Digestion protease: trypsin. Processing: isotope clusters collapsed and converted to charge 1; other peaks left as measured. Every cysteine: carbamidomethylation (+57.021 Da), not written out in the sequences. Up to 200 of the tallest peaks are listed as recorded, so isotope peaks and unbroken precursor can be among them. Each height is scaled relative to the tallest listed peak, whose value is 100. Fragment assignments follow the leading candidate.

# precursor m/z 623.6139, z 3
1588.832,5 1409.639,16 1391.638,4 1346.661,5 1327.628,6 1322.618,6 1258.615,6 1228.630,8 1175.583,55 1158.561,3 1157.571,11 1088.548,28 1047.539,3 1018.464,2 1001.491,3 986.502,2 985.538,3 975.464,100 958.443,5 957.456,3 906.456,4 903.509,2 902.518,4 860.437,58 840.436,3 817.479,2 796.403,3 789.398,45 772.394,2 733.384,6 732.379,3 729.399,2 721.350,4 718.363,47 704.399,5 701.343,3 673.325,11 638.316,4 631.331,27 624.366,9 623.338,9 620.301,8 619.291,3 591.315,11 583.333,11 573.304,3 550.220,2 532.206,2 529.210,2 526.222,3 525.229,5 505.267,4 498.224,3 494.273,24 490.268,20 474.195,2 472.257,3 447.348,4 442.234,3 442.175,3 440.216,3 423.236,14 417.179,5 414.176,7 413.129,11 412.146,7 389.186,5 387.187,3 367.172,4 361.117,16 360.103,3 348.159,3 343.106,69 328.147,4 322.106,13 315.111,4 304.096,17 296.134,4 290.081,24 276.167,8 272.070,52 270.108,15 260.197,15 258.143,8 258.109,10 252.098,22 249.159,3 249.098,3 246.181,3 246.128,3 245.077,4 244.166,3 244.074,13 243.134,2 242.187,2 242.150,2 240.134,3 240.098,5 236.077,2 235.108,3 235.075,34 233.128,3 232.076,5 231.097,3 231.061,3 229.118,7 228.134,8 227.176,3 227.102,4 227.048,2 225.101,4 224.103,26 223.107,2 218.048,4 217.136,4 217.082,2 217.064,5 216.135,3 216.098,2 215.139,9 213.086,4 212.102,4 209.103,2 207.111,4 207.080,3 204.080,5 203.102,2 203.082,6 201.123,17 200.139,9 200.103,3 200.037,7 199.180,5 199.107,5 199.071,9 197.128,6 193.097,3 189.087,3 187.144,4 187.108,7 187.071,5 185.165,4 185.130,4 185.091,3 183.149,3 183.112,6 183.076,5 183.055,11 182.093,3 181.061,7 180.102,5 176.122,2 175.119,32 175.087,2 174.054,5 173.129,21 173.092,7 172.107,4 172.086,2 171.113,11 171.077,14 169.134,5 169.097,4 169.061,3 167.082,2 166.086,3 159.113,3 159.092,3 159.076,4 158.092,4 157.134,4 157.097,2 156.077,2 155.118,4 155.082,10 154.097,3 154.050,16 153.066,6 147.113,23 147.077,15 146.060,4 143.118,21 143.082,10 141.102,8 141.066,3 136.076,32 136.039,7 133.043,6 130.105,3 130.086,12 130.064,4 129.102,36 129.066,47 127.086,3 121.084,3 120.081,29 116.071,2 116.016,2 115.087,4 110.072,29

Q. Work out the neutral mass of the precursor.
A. Multiplying (m/z − 1.00728) by 3 gives a neutral mass of 1867.820 Da.

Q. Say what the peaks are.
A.
* 110.07 = imm H
* 115.09 = internal AA-CO
* 120.08 = imm F
* 121.08 = imm F isotope
* 133.04 = imm C(cam)
* 141.07 = internal AS-H2O
* 143.08 = internal AA
* 143.12 = internal AV-CO
* 158.09 = y1-NH3
* 159.08 = internal AS
* 159.11 = internal VS-CO
* 169.10 = internal VS-H2O
* 171.11 = internal AV
* 173.13 = internal SI-CO
* 175.12 = y1
* 176.12 = y1 isotope
* 183.11 = internal SI-H2O
* 187.07 = internal DA
* 187.11 = internal VS
* 201.12 = internal SI
* 204.08 = internal CA-CO
* 207.08 = internal SM(ox)-CO
* 209.10 = internal HA
* 217.06 = internal SM(ox)-H2O
* 229.12 = internal ID
* 232.08 = internal CA
* 235.08 = internal SM(ox)
* 236.08 = internal SM(ox) isotope
* 240.13 = internal AVS-H2O
* 258.11 = internal DAA
* 258.14 = internal AVS
* 272.07 = b2-H2O
* 276.17 = y2
* 290.08 = b2
* 296.13 = internal ASH
* 304.10 = internal SM(ox)S-H2O
* 322.11 = internal SM(ox)S
* 343.11 = b3-H2O
* 348.16 = internal M(ox)SI
* 361.12 = b3
* 367.17 = internal AASH
* 387.19 = internal SIDA
* 423.24 = y3
* 442.18 = b4-H2O
* 494.27 = y4
* 529.21 = b5-H2O
* 631.33 = y5
* 701.34 = y6-NH3
* 718.36 = y6
* 789.40 = y7
* 860.44 = y8
* 957.46 = y9-H2O
* 958.44 = y9-NH3
* 975.46 = y9
* 1088.55 = y10
* 1157.57 = y11-H2O
* 1175.58 = y11
* 1258.62 = y12-CH4SO
* 1322.62 = y12
* 1391.64 = y13-H2O
* 1409.64 = y13

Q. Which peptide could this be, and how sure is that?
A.
1. ECAVSM(ox)SIDAASHAFTR | near certain